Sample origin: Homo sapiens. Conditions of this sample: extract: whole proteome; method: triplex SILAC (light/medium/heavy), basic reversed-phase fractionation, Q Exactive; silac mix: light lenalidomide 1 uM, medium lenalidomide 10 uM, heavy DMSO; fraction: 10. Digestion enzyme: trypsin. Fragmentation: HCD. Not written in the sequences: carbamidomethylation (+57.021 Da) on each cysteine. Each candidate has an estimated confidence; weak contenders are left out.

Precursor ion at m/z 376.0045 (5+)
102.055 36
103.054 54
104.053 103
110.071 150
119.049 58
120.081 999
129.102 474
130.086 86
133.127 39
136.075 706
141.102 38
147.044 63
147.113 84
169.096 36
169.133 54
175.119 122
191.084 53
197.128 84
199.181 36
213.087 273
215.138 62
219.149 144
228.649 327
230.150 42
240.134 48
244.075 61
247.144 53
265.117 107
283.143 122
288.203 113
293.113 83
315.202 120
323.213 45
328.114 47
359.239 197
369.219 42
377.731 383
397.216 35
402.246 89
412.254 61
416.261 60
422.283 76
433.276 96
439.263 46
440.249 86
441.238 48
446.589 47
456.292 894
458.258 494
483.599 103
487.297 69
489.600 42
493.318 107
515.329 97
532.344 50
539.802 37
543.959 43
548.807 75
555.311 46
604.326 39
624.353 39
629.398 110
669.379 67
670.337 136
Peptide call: VFYELQHSDKPVGTKK
Confidence: very high
Modified residues: none
Chemical formula: C86H134N22O25
Bond coverage: 8 of 15
Protein's organism: Homo sapiens
Observed mass: 1874.986 Da
Residues the ladder does not order: V1-F2, L5-Q6, H7-K10, G13-K15
Peak annotations:
y1	147.11
y4	433.28
y5	532.34
y6	629.40
y6²⁺	315.20
y10²⁺	548.81
y12²⁺	669.38
y12³⁺	446.59
y13³⁺	489.60
y14³⁺	543.96
b2	247.14
y1-H2O	129.10
y1-NH3	130.09
y10-H2O²⁺	539.80
y11-NH3²⁺	604.33
a2	219.15
int(DKPV)	440.25
E immonium	102.06
H immonium	110.07
F immonium	120.08
Y immonium	136.08